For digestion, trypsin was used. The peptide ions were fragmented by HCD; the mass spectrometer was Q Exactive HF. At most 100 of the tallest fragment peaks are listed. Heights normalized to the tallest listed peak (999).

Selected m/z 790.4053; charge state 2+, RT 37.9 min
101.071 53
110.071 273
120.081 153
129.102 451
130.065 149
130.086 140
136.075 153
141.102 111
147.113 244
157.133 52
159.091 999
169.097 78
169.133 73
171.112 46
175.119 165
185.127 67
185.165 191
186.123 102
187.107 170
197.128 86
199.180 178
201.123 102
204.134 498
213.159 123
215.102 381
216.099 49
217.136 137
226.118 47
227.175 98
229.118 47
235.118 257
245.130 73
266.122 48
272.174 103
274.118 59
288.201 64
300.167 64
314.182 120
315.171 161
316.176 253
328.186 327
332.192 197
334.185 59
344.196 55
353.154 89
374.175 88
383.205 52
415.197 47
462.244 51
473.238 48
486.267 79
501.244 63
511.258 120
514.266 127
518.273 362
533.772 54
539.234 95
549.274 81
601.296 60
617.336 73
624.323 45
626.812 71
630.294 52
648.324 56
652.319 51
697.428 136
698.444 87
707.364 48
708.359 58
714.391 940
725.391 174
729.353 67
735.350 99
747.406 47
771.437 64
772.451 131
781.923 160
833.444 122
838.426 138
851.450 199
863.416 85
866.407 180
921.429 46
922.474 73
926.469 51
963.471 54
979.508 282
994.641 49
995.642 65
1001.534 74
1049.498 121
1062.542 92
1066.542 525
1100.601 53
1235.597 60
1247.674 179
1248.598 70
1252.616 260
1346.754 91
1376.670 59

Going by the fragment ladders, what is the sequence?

Converting the precursor at m/z 790.4053 (2+) to neutral mass gives 1578.796 Da.

The y series is read from the C-terminus and starts from water plus a proton (19.018):
y1 147.113: +128.095 = K
y2 204.134: +57.021 = G
y3 332.192: +128.058 = Q
y4 518.273: +186.081 = W
y5 617.336: +99.063 = V
y6 714.391: +97.055 = P
y7 851.450: +137.059 = H
y(n) 979.508: +128.058 = possibly Q, or A + G (order not shown)
y(n) 1066.542: +87.034 = S
y(n) 1252.616: +186.074 = W
Intact peptide (MH+) less the final y ion: 327.19 = a gap (residues unknown)

Here is the b series, read from the N-terminus and starting from a proton (1.007):
b2 215.102: +214.095 = possibly D + V (order not shown)
b3 328.186: +113.084 = L/I
b4 514.266: +186.080 = W
b5 601.296: +87.030 = S
b(n) 729.353: +128.057 = possibly Q, or A + G (order not shown)
b(n) 866.407: +137.054 = H
b(n) 963.471: +97.064 = P
b(n) 1062.542: +99.071 = V
b(n) 1376.670: +314.128 = possibly Q + W (order not shown)
Delta mass, final b ion to full peptide (MH+ minus water): 185.12 = possibly G + K (order not shown)

Putting the steps together: [214.095]LWS[128.057]HPVWQGK. This is not a full sequence. L = Leu or Ile.

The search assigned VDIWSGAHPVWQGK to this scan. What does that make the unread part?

214.095 Da is VD, whose residues add up to 214.095.
128.057 Da is GA, whose residues add up to 128.059.
Its calculated mass is 1578.794 Da, and the precursor gives 1578.796.

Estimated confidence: 0.99
Fragment ions: 147.11 = y1, 204.13 = y2, 332.19 = y3, 518.27 = y4, 617.34 = y5, 714.39 = y6, 851.45 = y7, 979.51 = y9, 1066.54 = y10, 533.77 = y10++, 1252.62 = y11, 626.81 = y11++, 215.10 = b2, 328.19 = b3, 514.27 = b4, 601.30 = b5, 729.35 = b7, 866.41 = b8, 963.47 = b9, 1062.54 = b10, 1248.60 = b11, 1376.67 = b12, 129.10 = y1-H2O, 130.09 = y1-NH3, 186.12 = y2-H2O, 314.18 = y3-H2O, 501.24 = y4-NH3, 1235.60 = y11-NH3, 187.11 = a2, 486.27 = a4, 169.13 = int(PV-CO), 197.13 = int(PV), 201.12 = int(DI-CO), 216.10 = int(SGA), 229.12 = int(DI), 235.12 = int(HP), 266.12 = int(GAH), 274.12 = int(WS), 334.19 = int(HPV), 353.15 = int(SGAH), 383.21 = int(PVW), 415.20 = int(DIW), 101.07 = imm Q, 110.07 = imm H, 159.09 = imm W